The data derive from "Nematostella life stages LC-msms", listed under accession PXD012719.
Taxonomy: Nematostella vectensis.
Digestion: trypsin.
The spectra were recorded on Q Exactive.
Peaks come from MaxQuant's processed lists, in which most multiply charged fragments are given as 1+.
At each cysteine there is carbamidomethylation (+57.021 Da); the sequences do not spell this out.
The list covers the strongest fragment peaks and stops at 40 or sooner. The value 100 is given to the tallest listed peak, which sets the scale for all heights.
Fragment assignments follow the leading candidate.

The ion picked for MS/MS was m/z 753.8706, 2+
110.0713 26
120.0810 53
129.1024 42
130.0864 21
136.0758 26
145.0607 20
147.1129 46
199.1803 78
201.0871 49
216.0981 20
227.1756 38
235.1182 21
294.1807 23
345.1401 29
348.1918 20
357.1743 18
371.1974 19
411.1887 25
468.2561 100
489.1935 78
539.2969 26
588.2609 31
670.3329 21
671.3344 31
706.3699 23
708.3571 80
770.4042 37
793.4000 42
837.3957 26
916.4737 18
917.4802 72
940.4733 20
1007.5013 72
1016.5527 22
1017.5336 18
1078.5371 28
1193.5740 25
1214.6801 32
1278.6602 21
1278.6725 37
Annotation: {"129.10": "y1-18", "130.09": "y1-17", "136.08": "immonium Y", "147.11": "y1", "201.09": "b2", "357.17": "int. LDAG", "411.19": "b4-18", "670.33": "b7", "708.36": "y6", "837.40": "y7", "1007.50": "y9", "1078.54": "y10", "1193.57": "y11"}
Peptide candidates:
1) EALDAGLEPTAYEK - 99%
Elemental formula: C66H103N15O25
Calculated mass: 1505.7250 Da
Mass error: +1.1 ppm
Explained intensity: 33%
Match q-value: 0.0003
Protein's organism: Nematostella vectensis
Residues whose order the peaks leave open: E1-A2, G6-L7, P9-E13